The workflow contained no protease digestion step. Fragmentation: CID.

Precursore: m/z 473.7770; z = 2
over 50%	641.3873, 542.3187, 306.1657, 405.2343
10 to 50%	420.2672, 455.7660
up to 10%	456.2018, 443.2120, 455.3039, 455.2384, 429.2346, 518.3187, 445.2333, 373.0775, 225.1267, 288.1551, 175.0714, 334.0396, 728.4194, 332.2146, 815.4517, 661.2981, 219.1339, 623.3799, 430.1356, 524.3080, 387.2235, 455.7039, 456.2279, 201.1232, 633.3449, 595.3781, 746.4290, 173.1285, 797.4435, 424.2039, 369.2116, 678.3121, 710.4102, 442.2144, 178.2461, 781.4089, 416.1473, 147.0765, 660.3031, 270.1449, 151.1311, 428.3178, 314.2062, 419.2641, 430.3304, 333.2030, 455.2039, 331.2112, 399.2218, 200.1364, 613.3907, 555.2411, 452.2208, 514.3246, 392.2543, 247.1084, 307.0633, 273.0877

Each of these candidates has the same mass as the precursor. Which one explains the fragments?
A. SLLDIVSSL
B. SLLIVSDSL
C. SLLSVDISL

Candidate A, SLLDIVSSL. Count the b and y ions that match: 13 for A, 8 for B and 8 for C.

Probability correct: 0.99
Identified fragments: internal SS-CO 147.0765, a2+ 173.1285, internal SS 175.0714, b2+ 201.1232, y2+ 219.1339, y3-H2O+ 288.1551, y3+ 306.1657, b3+ 314.2062, y4-H2O+ 387.2235, y4+ 405.2343, b4+ 429.2346, a5+ 514.3246, y5+ 518.3187, b5-H2O+ 524.3080, b5+ 542.3187, a6+ 613.3907, b6-H2O+ 623.3799, y6+ 633.3449, b6+ 641.3873, b7-H2O+ 710.4102, b7+ 728.4194, y7+ 746.4290, b8-H2O+ 797.4435, b8+ 815.4517